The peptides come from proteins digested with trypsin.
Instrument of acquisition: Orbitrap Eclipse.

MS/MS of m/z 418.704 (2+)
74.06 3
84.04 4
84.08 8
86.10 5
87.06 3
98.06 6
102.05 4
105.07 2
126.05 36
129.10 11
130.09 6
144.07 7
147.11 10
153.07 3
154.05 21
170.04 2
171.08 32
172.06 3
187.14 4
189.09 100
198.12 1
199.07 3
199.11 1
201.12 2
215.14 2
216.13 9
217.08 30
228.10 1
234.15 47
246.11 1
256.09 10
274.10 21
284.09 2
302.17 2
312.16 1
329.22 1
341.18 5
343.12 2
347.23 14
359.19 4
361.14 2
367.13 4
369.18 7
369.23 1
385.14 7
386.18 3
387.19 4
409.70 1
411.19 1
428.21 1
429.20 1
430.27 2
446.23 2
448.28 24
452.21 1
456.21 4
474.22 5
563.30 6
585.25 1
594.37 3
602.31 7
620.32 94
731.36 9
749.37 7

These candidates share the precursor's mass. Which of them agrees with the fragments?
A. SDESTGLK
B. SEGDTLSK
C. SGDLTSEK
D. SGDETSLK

Option: B; peptide: SEGDTLSK. Count the b and y ions that match: 2 for A, 9 for B, 3 for C and 4 for D.

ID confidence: confident, 99%
Ions assigned: 189.09 [a2] | 620.32 [y6] | 234.15 [y2] | 217.08 [b2] | 448.28 [y4] | 274.10 [b3] | 347.23 [y3] | 129.10 [y1-H2O] | 147.11 [y1] | 256.09 [b3-H2O] | 216.13 [y2-H2O] | 731.36 [y7-H2O] | 84.08 [immonium K-NH3] | 749.37 [y7] | 602.31 [y6-H2O] | 563.30 [y5] | 130.09 [y1-NH3] | 86.10 [immonium L/I] | 102.05 [immonium E] | 84.04 [immonium E-H2O] | 387.19 [int. GDTL] | 187.14 [int. TL-CO] | 199.07 [b2-H2O] | 74.06 [immonium T] | 302.17 [int. TLS] | 430.27 [y4-H2O] | 215.14 [int. TL] | 201.12 [int. LS] | 585.25 [b6-H2O] | 246.11 [a3] | 409.70 [parent-H2O(2+)] | 329.22 [y3-H2O]